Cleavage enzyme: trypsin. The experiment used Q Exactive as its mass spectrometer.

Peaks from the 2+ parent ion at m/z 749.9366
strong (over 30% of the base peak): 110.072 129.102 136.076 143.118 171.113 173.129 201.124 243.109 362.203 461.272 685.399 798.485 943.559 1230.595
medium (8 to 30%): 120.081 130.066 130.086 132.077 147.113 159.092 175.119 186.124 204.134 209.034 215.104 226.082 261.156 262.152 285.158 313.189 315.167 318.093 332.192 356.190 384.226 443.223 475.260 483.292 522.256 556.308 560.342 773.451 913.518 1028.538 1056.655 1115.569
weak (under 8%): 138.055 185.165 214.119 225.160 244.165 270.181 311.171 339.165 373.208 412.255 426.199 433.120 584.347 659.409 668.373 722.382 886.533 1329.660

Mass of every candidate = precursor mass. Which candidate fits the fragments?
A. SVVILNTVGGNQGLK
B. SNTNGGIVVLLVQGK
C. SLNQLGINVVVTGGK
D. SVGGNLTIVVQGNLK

Pick C, SLNQLGINVVVTGGK. Matched b and y ion counts: 1 for A, 3 for B, 14 for C and 1 for D.

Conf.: confident, 99%
What each peak is: 129.102: y1-H2O; 130.086: y1-NH3; 147.113: y1; 173.129: a2; 186.124: y2-H2O; 201.124: b2; 204.134: y2; 261.156: y3; 285.158: internal GIN; 313.189: internal NVV; 315.167: b3; 356.190: internal LNQ; 362.203: y4; 384.226: internal GINV; 412.255: internal QLGI; 426.199: b4-NH3; 443.223: b4; 461.272: y5; 556.308: b5; 560.342: y6; 659.409: y7; 773.451: y8; 886.533: y9; 943.559: y10